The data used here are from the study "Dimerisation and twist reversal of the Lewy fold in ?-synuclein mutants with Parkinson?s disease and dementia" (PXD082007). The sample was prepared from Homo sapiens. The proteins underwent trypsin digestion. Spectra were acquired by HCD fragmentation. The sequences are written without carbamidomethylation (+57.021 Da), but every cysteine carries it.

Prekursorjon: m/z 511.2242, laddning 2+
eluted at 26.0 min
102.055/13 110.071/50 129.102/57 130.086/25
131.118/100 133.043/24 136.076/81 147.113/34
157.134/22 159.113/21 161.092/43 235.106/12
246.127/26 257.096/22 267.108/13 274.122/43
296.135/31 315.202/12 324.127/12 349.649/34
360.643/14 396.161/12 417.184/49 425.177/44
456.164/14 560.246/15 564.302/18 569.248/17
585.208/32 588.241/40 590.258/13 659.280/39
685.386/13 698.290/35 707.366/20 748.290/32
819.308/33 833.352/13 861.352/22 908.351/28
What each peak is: imm(E) = 102.06 | imm(H) = 110.07 | imm(C(cam)) = 133.04 | imm(Y) = 136.08 | y2 = 161.09 | a2 = 246.13 | b2 = 274.12 | int(TGH) = 296.14 | int(GHE) = 324.13 | b6 2+ = 349.65 | int(TGHE) = 425.18 | int(CTGH) = 456.16 | b5 = 569.25 | y5 = 590.26 | b6 = 698.29 | b7 = 861.35 | y8 = 908.35
Candidate: LCTGHEYAA [99%]
Formula: C43H64N12O15S
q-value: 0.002
Source protein: Calcium/calmodulin-dependent protein kinase type II subunit beta (CAMK2B, Q13554)
Order not fixed by the main ion series: T3-G4